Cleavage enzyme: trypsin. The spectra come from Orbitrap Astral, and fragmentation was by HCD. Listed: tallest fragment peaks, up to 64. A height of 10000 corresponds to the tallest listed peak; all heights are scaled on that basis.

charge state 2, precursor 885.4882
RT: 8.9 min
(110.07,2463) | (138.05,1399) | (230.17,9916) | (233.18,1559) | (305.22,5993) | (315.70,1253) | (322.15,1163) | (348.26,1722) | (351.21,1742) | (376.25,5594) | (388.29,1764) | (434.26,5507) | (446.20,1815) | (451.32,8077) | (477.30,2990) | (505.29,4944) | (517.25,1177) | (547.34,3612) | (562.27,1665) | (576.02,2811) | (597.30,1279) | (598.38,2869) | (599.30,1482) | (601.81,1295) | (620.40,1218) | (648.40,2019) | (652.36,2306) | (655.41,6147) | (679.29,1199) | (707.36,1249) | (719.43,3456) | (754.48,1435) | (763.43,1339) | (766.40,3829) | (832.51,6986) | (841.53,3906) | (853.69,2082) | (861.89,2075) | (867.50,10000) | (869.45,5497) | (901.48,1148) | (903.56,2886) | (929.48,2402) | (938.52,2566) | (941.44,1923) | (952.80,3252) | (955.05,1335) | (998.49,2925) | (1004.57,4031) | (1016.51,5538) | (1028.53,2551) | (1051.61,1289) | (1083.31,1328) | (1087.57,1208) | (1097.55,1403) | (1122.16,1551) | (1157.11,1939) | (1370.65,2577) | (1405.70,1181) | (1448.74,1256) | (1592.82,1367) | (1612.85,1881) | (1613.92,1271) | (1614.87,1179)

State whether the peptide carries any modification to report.
Yes. Modification(s): a TMTpro tag on the N-terminus and a TMTpro tag on K10.

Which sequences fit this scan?
[+304.2071]-AEFNYSVGFK[+304.2071]
Confidence: very strong
Other candidates: none found

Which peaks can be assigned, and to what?
305.22 [cleaved tag]; 348.26 [a(1)]; 376.25 [b(1)]; 451.32 [y(1)]; 477.30 [a(2)]; 505.29 [b(2)]; 598.38 [y(2)]; 652.36 [b(3)]; 655.41 [y(3)]; 754.48 [y(4)]; 766.40 [b(4)]; 929.48 [b(5)]; 998.49 [b(6)-H2O]; 1004.57 [y(6)]; 1016.51 [b(6)]; 1097.55 [b(7)-H2O]

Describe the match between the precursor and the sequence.
The expected m/z is 885.4895, making the error -1.5 ppm.

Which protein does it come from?
Amyloid beta A4 precursor protein-binding family B member 1-interacting protein (APBB1IP, Q7Z5R6), residues 41 to 50.